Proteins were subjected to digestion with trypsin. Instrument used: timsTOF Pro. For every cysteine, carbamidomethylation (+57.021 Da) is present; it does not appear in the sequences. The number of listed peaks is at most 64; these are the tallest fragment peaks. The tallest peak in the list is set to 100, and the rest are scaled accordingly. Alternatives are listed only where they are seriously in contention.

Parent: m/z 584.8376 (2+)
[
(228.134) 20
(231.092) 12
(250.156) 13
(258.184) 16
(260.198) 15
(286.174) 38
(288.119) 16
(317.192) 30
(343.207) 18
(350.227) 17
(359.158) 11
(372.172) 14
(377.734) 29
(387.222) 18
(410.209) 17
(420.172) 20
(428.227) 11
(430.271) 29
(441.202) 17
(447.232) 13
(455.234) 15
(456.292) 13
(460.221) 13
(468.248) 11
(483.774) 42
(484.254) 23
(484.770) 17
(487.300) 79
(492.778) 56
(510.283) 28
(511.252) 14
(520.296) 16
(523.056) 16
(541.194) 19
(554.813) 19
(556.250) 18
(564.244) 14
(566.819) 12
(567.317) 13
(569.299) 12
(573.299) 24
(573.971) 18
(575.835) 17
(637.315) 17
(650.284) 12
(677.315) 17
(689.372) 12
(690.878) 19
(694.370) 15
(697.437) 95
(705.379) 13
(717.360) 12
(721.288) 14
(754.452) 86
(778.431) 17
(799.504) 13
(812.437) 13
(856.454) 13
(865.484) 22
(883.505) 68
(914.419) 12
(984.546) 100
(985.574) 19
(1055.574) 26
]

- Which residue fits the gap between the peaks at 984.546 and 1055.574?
  The separation is 71.028, consistent with alanine (A) at residue mass 71.037.

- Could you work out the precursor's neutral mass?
  1167.661 Da; that is (m/z − 1.00728) times 2.

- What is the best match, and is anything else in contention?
    IATEGPIGLAAR - 99%

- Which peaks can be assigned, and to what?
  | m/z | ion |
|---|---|
| 984.546 | y10 |
| 697.437 | y7 |
| 754.452 | y8 |
| 487.300 | y5 |
| 883.505 | y9 |
| 492.778 | y10^2+ |
| 483.774 | y10-H2O^2+ |
| 286.174 | b3 |
| 317.192 | y3 |
| 377.734 | y8^2+ |
| 430.271 | y4 |
| 1055.574 | y11 |
| 865.484 | y9-H2O |
| 575.835 | p-H2O^2+ |
| 258.184 | a3 |
| 288.119 | internal TEG |
| 569.299 | b6 |
| 359.158 | internal ATEG |

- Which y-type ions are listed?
  y3, y4, y5, y7, y8, y9, y10 and y11.

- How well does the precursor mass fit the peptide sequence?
  m/z (calc) = 584.8379; error = -0.4 ppm.

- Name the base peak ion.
  That peak, m/z 984.546, is y10: the last 10 residues (TEGPIGLAAR), charge 1+.

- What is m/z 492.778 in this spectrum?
  Ion y10^2+ is the peak at m/z 492.778: the last 10 residues (TEGPIGLAAR), charge 2+.